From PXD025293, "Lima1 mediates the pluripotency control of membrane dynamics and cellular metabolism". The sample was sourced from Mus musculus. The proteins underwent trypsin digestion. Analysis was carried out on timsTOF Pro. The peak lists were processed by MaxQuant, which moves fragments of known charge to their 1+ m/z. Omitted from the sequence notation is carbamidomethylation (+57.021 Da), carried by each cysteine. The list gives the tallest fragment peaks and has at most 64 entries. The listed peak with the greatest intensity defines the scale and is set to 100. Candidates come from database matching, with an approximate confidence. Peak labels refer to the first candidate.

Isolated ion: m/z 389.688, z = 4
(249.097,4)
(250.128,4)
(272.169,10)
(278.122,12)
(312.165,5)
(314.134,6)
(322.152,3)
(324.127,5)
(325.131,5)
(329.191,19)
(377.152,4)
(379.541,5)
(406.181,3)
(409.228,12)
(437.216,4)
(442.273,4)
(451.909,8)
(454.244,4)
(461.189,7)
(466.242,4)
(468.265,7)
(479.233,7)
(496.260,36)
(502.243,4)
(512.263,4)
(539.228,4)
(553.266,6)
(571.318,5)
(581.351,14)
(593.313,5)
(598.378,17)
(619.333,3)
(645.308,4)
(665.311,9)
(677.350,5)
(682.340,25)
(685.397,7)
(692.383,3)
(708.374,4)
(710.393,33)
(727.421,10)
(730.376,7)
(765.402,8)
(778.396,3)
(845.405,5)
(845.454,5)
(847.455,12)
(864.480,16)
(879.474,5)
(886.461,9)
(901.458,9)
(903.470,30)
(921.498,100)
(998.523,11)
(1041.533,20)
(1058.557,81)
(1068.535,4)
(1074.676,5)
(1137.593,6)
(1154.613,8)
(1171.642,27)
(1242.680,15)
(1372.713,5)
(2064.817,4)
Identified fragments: 272.169 = y2 +PR; 409.228 = y3 +H; 496.260 = y4 +S; 682.340 = y5 +W; 845.405 = y6 +Y; 479.233 = y4-NH3; 665.311 = y5-NH3; 1068.535 = y8-H2O; 278.122 = b3-CH4SO; 406.181 = b4-CH4SO
Sequence: M[Oxidation]GHQQLYWSHPR
Match probability: 0.90
Calculated mass: 1554.7150 Da
Share of listed intensity explained: 17%
Bonds covered: 5 of 11
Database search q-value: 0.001
Source protein: Small ribosomal subunit protein uS14 (Rps29, P62274)
Location: 1-12
Taxon: Mus musculus
Order taken from the database: M1-L6, P11-R12